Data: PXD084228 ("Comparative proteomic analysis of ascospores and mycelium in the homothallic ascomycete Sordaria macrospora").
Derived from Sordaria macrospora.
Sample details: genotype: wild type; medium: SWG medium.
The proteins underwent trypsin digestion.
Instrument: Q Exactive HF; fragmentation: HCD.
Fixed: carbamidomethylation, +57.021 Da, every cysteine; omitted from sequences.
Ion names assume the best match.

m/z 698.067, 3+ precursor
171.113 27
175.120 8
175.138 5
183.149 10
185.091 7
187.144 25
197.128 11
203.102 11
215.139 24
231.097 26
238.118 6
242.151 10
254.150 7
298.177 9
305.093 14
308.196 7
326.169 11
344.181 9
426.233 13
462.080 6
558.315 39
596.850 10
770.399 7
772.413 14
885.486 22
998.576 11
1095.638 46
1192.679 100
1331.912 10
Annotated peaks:
171.11 → b2
175.12 → y1
185.09 → internal TT-H2O
187.14 → internal TI-CO
197.13 → internal TI-H2O
203.10 → internal TT
215.14 → internal TI
231.10 → internal TE
242.15 → b3
308.20 → internal LPP
326.17 → internal ITE-H2O
344.18 → internal ITE
426.23 → b5-H2O
558.32 → y4
596.85 → y10(2+)
772.41 → y6
885.49 → y7
998.58 → y8
1095.64 → y9
1192.68 → y10
Call: GLATTITELPPILVDHVFR
Conf.: 99%
Modifications: none
Elemental formula: C97H158N24O27
Monoisotopic mass: 2091.1728 Da
Backbone bonds with an ion: 9 of 18
Protein match: Ribosome quality control complex subunit 2 (SMACR_01600, A0A8S8ZWV0)
Location: 202-220
Protein's organism: Sordaria macrospora
Order not fixed by the main ion series: G1-L2, T4-L9, V14-D15, H16-F18